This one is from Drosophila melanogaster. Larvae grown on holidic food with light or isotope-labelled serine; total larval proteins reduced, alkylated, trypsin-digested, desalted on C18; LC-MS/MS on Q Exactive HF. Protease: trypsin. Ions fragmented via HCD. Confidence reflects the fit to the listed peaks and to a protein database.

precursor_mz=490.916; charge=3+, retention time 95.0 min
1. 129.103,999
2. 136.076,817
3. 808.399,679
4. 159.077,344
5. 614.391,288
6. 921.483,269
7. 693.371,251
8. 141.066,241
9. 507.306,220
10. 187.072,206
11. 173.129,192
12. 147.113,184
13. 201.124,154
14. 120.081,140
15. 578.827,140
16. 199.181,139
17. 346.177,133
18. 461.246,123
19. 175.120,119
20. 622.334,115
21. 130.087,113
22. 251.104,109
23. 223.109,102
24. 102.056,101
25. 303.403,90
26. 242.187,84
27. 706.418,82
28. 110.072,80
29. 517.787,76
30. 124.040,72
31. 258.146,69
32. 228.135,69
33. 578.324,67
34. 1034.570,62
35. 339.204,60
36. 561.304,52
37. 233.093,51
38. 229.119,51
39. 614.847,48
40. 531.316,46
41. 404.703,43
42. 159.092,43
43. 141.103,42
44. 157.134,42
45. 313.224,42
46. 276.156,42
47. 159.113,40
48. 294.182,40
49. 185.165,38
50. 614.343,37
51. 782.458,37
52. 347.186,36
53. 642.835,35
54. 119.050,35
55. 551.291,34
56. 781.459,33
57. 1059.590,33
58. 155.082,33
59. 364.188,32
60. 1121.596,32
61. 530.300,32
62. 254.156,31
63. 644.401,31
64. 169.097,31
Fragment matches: 175.12 -> y_1 +R, 507.31 -> y_4 +GFK, 254.16 -> y_4(2+), 622.33 -> y_5 +D, 693.37 -> y_6 +A, 347.19 -> y_6(2+), 808.40 -> y_7 +D, 404.70 -> y_7(2+), 921.48 -> y_8 +I, 461.25 -> y_8(2+), 1034.57 -> y_9 +L, 517.79 -> y_9(2+), 1121.60 -> y_10 +S, 561.30 -> y_10(2+), 642.84 -> y_11(2+) +Y, 187.07 -> b_2 +GE, 159.08 -> a_2, 173.13 -> int SL-28, 201.12 -> int SL, 223.11 -> int YS-28, 229.12 -> int ID, 233.09 -> int YS-18, 251.10 -> int YS, 346.18 -> int YSL-18, 364.19 -> int YSL, 102.06 -> imm. E, 120.08 -> imm. F, 136.08 -> imm. Y
ID: GEYSLIDADGFKR [99%]
Modifications: none
Elemental formula: C65H99N17O22
Theoretical neutral mass: 1469.7151 Da
Share of listed intensity explained: 56%
Bond coverage: 9 of 12
Source protein: Ccp84Ae (Ccp84Ae, O97062)
Location: 79-91
Residues the ladder does not order: G1-E2, G10-K12